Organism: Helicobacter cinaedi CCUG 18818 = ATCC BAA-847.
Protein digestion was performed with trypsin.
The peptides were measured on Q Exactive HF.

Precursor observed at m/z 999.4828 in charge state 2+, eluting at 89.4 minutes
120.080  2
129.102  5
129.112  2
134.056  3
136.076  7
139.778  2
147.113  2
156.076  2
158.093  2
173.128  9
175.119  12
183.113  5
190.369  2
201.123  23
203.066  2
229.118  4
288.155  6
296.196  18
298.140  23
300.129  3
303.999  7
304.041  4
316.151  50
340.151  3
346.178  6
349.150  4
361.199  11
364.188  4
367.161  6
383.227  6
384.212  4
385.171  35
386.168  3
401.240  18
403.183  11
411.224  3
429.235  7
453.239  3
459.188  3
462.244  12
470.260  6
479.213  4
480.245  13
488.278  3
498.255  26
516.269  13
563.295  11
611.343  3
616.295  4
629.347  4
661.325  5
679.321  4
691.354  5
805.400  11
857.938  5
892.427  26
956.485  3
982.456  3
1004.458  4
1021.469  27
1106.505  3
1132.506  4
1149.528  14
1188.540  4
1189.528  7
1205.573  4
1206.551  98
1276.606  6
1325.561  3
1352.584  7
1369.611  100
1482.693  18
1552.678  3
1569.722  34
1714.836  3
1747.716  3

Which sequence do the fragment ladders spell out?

The neutral mass is 1996.951 Da for the 2+ precursor at m/z 999.4828.

We read the y series from the C-terminus, starting from water plus a proton (19.018):
y1 175.119: +156.101 = R
y2 361.199: +186.080 = W
y3 462.244: +101.045 = T
y4 563.295: +101.051 = T
y5 691.354: +128.059 = Q
y6 805.400: +114.046 = N
y7 892.427: +87.027 = S
y8 1021.469: +129.042 = E
y9 1149.528: +128.059 = Q
y10 1206.551: +57.023 = G
y11 1369.611: +163.060 = Y
y12 1482.693: +113.082 = L/I
y13 1569.722: +87.029 = S
Subtracting the last y ion from MH+: 428.24 = residues not identified by this step

Take a proton (1.007) as the start and read the b series from the N-terminus:
b2 201.123: +200.116 = possibly L/I + S, or T + V (order not shown)
b3 316.151: +115.028 = D
b4 429.235: +113.084 = L/I
b5 516.269: +87.034 = S
b6 629.347: +113.078 = L/I

Combined: <gap 200.116>DLSLYGQESNQTTWR. These steps give only the mass of each gap. Leu and Ile weigh the same, so both are written L.

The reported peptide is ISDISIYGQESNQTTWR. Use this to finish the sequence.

200.116 = IS (calculated 200.116)
Its calculated mass is 1996.949 Da, and the precursor gives 1996.951.

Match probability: 99%
Explained peaks: 129.11 = Imm-R; 136.08 = Imm-Y; 158.09 = y1-NH3; 173.13 = a2; 175.12 = y1; 183.11 = b2-H2O; 201.12 = b2; 203.07 = internal-SD; 229.12 = internal-DI; 288.16 = a3; 298.14 = b3-H2O; 316.15 = b3; 346.18 = internal-SIY-H2O; 349.15 = internal-YGQ; 361.20 = y2; 364.19 = internal-SIY; 401.24 = a4; 403.18 = internal-SDIS; 411.22 = b4-H2O; 429.24 = b4; 462.24 = y3; 498.26 = b5-H2O; 516.27 = b5; 563.30 = y4; 611.34 = b6-H2O; 629.35 = b6; 691.35 = y5; 805.40 = y6; 892.43 = y7; 1021.47 = y8; 1132.51 = y9-NH3; 1149.53 = y9; 1188.54 = y10-H2O; 1189.53 = y10-NH3; 1206.55 = y10; 1352.58 = y11-NH3; 1369.61 = y11; 1482.69 = y12; 1569.72 = y13